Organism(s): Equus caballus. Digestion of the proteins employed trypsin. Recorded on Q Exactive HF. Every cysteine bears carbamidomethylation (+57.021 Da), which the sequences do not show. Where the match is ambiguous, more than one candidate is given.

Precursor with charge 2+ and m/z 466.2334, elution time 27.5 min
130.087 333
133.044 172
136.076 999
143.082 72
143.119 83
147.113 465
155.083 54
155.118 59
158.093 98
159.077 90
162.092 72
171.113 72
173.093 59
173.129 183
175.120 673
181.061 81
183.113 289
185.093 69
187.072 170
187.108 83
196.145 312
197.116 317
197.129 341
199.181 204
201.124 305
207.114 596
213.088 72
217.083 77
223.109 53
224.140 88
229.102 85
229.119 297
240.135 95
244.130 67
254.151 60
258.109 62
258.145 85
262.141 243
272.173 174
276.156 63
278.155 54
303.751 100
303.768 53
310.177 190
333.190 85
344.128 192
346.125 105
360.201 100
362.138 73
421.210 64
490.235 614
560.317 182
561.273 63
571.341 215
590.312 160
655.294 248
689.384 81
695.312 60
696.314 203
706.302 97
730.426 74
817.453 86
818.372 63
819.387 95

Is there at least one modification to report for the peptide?
No modifications to list.

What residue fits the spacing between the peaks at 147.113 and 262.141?
It works out to 115.028, which fits aspartate (D) (residue mass 115.027).

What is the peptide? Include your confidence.
IDAAAPMDK [almost certain]

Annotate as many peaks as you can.
  147.11 y1
  262.14 y2
  490.24 y4
  561.27 y5
  818.37 y8
  229.12 b2
  130.09 y1-NH3
  244.13 y2-H2O
  201.12 a2
  240.14 int. AAP
  258.11 int. DAA
  344.13 int. PMD

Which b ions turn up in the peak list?
b2.

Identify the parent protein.
Enoyl reductase (ER) domain-containing protein (LOC100066438, A0A3Q2I076), residues 169 to 177; the same sequence is also encoded elsewhere (other genes: 1).